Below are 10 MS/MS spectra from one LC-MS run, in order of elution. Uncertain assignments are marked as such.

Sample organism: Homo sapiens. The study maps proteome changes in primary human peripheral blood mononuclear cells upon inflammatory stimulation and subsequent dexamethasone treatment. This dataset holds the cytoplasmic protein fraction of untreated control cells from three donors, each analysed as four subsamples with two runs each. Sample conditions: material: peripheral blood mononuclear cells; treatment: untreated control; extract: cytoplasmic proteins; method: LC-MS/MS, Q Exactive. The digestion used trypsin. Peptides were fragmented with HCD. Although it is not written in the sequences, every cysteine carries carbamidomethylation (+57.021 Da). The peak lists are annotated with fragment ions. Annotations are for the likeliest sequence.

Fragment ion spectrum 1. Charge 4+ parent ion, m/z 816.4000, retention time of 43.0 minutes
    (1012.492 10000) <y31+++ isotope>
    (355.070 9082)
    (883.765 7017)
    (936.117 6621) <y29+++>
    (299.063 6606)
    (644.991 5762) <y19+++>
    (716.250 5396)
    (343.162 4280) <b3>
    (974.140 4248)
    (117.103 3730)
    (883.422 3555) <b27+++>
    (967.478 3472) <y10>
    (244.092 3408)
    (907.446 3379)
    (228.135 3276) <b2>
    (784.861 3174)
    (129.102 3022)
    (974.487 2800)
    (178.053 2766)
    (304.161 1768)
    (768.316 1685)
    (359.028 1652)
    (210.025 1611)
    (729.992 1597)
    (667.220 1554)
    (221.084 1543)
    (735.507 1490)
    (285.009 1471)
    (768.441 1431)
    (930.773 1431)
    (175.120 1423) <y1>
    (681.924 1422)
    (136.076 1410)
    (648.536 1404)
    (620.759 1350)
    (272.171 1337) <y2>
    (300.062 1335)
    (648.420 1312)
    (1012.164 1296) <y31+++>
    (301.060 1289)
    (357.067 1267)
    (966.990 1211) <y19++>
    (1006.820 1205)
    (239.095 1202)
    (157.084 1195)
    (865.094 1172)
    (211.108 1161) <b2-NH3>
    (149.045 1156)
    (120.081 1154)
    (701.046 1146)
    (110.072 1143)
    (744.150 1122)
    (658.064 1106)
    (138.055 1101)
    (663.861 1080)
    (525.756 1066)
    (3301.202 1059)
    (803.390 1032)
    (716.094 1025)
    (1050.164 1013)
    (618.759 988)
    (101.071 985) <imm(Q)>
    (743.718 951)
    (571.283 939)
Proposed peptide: VQDLSAGGQGSLTDSGPERRPEGPGAQAPSSPR with an M+1 precursor (possible, 60%); alternatively VQDLSAGGQGSLTDSGPERRPEGPGAQ[Deamidated]APSSPR (unlikely, 15%); alternatively VQDLSAGGQ[Deamidated]GSLTDSGPERRPEGPGAQAPSSPR (unlikely, 15%)
Organism: Homo sapiens
Neutral mass: 3261.571 Da (M+1 peak)

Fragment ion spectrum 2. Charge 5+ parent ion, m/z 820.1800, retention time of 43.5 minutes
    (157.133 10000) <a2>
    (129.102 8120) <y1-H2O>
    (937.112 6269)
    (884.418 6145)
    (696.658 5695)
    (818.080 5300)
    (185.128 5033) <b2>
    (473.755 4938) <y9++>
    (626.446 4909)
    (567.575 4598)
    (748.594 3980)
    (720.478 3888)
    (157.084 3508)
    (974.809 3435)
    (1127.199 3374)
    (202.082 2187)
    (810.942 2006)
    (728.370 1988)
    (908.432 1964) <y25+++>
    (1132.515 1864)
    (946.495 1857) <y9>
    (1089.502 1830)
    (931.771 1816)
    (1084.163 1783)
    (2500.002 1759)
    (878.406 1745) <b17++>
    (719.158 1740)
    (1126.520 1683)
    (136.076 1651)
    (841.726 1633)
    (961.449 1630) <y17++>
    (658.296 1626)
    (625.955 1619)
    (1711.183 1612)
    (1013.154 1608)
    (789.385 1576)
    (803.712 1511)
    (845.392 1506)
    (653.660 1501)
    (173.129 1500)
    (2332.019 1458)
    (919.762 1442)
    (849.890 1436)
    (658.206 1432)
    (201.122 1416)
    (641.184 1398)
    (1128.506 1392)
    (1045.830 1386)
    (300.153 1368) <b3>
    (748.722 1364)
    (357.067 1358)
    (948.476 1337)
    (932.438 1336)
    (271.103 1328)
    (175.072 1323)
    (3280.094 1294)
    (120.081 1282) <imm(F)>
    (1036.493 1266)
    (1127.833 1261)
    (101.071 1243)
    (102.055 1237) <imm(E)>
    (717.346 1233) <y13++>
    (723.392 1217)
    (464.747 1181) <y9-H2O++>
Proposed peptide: ALDSNSLENDDLSAPGREPGHFN[Deamidated]PESREDTRGGNEKGK (possible, 50%)
Neutral mass: 4095.864 Da

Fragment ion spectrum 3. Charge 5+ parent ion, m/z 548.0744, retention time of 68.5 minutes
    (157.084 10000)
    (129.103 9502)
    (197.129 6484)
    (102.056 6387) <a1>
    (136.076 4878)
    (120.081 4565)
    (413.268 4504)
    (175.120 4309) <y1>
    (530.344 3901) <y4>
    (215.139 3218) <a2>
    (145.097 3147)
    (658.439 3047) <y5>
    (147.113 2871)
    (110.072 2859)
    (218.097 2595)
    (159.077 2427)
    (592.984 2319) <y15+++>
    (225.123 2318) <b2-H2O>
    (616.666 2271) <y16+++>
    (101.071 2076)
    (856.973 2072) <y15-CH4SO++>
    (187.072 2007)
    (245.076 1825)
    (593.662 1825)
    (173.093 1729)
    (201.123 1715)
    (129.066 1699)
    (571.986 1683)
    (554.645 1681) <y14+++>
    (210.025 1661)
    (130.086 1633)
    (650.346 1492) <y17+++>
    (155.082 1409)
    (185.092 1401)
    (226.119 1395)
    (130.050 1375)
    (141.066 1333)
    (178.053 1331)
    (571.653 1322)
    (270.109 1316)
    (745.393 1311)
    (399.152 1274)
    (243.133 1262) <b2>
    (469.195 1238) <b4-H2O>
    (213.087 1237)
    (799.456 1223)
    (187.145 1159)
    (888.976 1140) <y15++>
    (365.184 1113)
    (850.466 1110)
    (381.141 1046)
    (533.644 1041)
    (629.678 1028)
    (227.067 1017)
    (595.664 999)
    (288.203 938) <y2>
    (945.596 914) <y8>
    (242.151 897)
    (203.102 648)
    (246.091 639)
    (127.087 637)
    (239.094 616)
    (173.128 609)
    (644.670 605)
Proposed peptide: ELEDATETADAM[Oxidation]NREVSSLKNKLR (probable, 90%)
Chemical formula: C111H190N34O44S
Cleavages seen: 10 of 23
Organism: Homo sapiens
Neutral mass: 2735.336 Da

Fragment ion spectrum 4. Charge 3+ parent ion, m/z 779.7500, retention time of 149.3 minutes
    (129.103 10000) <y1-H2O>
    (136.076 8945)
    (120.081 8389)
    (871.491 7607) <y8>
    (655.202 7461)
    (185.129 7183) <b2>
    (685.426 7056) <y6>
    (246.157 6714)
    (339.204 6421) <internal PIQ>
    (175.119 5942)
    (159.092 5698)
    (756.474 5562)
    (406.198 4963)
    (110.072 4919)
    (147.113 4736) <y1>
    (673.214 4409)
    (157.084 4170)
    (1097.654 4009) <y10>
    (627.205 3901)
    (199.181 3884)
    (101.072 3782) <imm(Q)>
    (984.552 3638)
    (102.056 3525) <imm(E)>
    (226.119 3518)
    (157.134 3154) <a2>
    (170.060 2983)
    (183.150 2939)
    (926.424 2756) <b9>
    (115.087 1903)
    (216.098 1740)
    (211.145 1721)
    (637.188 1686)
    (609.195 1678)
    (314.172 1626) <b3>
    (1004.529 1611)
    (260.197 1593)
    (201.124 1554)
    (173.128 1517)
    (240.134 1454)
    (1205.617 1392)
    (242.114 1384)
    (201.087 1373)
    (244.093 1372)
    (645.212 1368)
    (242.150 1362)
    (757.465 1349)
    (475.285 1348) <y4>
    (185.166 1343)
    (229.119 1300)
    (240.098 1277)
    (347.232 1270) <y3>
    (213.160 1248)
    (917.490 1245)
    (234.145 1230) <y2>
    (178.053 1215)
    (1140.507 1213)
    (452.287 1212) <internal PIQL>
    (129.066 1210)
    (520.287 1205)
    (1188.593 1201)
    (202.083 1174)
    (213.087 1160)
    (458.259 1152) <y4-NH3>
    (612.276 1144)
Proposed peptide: LAEPQSQGN[Deamidated]SQVLLDAPIQLSK (possible, 45%); alternatively LAEPQSQ[Deamidated]GNSQVLLDAPIQLSK (unlikely, 25%); alternatively LAEPQ[Deamidated]SQGNSQVLLDAPIQLSK (unlikely, 20%)
Organism: Homo sapiens
Neutral mass: 2336.228 Da

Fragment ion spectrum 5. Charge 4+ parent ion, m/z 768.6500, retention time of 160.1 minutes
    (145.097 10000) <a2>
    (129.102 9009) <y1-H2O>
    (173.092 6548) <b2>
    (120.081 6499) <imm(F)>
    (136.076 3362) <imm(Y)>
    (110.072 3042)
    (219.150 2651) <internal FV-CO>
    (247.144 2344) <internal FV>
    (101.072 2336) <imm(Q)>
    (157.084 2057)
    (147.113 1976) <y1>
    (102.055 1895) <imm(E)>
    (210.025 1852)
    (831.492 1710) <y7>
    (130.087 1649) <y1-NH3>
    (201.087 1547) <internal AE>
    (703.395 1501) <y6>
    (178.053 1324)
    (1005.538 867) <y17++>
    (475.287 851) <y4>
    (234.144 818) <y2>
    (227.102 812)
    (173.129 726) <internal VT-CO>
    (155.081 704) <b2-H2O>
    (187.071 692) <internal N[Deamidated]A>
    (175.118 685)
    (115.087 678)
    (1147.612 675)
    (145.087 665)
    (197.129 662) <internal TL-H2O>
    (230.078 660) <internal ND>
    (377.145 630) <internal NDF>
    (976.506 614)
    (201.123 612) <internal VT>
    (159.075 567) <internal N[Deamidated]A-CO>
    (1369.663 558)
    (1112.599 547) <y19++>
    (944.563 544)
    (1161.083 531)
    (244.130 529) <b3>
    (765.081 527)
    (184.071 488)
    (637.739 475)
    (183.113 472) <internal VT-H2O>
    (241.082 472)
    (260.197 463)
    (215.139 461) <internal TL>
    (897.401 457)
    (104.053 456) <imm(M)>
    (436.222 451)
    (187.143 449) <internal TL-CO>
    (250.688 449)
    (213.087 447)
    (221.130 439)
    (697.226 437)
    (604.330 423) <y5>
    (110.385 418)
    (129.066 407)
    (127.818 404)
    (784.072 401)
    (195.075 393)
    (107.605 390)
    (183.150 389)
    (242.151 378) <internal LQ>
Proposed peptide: TAAENDFVTLKKDVDN[Deamidated]AYMIKVELQSK (possible, 50%); alternatively TAAENDFVTLKKDVDNAYMIKVELQSK with an M+1 precursor (possible, 40%)
Organism: Homo sapiens
Neutral mass: 3070.571 Da

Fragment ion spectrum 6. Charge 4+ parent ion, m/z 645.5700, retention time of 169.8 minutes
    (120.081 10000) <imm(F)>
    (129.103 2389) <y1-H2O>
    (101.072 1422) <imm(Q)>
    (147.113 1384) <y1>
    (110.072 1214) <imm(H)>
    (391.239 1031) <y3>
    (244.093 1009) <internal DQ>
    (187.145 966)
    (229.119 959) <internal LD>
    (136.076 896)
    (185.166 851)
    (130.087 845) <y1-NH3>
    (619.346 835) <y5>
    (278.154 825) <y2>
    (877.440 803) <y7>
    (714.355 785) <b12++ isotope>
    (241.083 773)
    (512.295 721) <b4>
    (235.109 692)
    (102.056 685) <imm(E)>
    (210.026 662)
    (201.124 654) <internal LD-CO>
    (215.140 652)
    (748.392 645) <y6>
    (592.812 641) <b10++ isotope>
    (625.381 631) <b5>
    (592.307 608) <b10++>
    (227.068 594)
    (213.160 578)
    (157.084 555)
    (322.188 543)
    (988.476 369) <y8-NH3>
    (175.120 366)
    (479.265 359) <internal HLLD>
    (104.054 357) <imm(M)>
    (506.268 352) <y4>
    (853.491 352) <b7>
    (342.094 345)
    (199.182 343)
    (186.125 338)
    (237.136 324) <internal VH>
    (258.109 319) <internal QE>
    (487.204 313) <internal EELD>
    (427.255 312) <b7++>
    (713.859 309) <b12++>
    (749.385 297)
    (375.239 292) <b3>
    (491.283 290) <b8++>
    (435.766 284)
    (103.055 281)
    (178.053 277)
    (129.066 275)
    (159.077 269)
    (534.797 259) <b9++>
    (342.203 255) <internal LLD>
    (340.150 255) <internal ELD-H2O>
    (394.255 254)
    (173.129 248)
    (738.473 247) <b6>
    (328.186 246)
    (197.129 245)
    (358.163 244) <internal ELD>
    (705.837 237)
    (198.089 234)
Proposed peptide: KFVHLLDQSDQDFQEELDLMK with an M+1 precursor (probable, 90%)
Chemical formula: C114H176N28O38S
Cleavages seen: 16 of 20
Organism: Homo sapiens
Neutral mass: 2578.251 Da (M+1 peak)

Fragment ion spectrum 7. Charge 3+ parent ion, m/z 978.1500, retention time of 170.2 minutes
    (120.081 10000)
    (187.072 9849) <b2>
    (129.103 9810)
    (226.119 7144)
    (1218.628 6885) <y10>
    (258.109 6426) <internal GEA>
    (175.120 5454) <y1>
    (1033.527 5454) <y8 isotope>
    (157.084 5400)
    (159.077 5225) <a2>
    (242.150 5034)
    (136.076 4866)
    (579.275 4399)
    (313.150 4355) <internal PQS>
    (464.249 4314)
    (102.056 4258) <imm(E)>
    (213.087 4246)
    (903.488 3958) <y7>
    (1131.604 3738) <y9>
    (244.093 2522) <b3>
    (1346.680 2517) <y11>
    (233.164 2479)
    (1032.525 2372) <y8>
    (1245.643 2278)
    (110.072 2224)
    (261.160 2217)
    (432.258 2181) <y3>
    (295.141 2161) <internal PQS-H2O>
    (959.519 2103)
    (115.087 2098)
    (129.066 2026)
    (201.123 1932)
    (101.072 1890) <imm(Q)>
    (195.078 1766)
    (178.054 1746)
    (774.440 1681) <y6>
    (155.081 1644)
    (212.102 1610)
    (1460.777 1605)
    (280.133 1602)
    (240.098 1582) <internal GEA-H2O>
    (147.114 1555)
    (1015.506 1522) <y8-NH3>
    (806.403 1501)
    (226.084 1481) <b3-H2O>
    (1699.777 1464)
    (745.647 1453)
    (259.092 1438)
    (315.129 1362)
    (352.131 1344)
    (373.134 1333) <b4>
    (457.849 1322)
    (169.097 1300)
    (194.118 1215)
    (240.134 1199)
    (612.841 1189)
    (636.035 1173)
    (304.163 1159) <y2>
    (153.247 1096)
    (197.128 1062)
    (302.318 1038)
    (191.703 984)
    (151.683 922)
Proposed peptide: GEGEAPQSLLTMEEIQSVEETQIKER with an M+1 precursor (probable, 90%)
Chemical formula: C122H203N33O48S
Cleavages seen: 12 of 25
Organism: Homo sapiens
Neutral mass: 2931.428 Da (M+1 peak)

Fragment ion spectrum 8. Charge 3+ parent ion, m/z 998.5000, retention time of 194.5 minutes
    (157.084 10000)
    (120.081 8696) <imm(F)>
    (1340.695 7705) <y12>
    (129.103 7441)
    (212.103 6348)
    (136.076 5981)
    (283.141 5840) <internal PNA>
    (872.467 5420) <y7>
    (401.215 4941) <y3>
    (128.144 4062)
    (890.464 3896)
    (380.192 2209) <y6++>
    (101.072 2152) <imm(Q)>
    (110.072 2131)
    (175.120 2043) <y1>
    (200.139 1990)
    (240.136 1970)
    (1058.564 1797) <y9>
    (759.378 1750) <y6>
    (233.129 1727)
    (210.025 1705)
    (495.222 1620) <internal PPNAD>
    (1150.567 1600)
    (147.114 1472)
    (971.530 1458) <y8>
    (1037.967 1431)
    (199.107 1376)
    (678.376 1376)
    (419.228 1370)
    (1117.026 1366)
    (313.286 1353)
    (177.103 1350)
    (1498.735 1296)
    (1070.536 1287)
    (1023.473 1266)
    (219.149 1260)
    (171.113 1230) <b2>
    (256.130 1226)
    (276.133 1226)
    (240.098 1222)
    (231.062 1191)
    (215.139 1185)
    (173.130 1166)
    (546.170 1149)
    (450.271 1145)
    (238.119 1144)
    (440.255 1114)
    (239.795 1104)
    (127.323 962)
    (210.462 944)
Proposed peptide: VAPPNADLEQGFQEGVPNASVIMQVPER with an M+1 precursor (probable, 85%)
Chemical formula: C130H206N36O43S
Cleavages seen: 8 of 27
Organism: Homo sapiens
Neutral mass: 2992.478 Da (M+1 peak)

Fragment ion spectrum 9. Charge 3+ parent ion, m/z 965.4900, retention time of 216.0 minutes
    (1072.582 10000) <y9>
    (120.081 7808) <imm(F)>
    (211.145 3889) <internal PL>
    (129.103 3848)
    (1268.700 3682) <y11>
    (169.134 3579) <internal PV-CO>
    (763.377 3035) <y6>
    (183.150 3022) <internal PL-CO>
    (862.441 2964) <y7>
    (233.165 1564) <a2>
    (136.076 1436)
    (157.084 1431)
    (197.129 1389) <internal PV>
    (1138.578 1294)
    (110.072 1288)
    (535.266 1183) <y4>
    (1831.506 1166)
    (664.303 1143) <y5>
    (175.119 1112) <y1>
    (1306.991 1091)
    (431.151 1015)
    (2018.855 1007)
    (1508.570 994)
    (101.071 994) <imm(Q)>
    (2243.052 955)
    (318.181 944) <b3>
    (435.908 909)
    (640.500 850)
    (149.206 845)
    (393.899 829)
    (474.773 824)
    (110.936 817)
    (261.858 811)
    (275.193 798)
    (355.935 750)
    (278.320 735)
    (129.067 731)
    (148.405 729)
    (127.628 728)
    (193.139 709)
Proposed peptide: LFGGDMEKFIQSSGQPVPLVVESCIR with an M+1 precursor (likely, 80%)
Neutral mass: 2893.448 Da (M+1 peak)

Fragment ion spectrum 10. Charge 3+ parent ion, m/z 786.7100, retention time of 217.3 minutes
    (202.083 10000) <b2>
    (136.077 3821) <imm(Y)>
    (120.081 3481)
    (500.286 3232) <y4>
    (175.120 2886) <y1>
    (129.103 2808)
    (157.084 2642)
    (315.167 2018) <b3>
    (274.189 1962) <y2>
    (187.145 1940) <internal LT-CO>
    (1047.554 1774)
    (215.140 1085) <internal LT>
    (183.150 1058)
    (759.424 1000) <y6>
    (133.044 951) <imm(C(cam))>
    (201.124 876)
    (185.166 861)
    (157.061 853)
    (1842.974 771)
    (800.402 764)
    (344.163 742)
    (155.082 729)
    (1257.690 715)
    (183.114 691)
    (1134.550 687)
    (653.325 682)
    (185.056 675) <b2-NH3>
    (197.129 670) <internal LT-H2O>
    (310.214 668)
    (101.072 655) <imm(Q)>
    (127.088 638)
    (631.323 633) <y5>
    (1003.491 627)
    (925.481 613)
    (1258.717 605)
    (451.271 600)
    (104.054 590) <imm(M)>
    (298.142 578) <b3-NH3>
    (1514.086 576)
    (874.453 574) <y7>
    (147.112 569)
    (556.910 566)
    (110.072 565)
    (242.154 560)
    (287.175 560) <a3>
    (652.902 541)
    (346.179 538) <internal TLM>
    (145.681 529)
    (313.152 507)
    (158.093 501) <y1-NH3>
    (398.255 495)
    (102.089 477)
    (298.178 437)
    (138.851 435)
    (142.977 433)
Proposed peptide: SNILTLMYQCMQDKMPEVR with an M+1 precursor (likely, 70%); alternatively SNILTLMYQCMQ[Deamidated]DKMPEVR (unlikely, 15%)
Organism: Homo sapiens
Neutral mass: 2357.108 Da (M+1 peak)